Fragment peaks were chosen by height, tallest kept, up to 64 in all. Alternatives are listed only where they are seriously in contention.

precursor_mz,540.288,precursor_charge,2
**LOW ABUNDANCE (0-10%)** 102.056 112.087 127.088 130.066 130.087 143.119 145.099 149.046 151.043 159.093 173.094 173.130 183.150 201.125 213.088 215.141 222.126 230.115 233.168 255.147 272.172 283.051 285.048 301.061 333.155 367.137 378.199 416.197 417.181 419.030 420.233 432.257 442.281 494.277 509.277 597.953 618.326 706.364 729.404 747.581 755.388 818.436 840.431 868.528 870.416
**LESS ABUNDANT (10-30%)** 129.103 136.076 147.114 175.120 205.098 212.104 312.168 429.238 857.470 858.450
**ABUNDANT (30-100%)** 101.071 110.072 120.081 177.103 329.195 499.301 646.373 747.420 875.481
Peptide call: GFQTFGLGPR (99%)
Modified residues: none
Chemical formula: C50H74N14O13
Theoretical neutral mass: 1078.5560 Da
Matched intensity: 69%
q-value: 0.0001
From protein: Sorting assembly machinery 50 kDa subunit (SAM50, P53969)
Protein positions: 367-376
Species: Saccharomyces cerevisiae
Observed mass: 1078.561 Da
Fragment assignments: imm F (120.081); y7 (747.420); a2 (177.103); imm Q (101.071); y5 (499.301); y6 (646.373); y3 (329.195); y8 (875.481); y8-17 (858.450); y1 (175.120); b2 (205.098); y3-17 (312.168); internal QT-18 (212.104); y8-18^2 (429.238); y8-18 (857.470); y2 (272.172); y4 (442.281); b4-17 (417.181); internal QT (230.115); y2-17 (255.147); b4-18 (416.197); b3 (333.155); imm R-17 (112.087); y7-18 (729.404)

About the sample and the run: The sample material stems from Saccharomyces cerevisiae. Digestion protease: trypsin. Ions fragmented via HCD.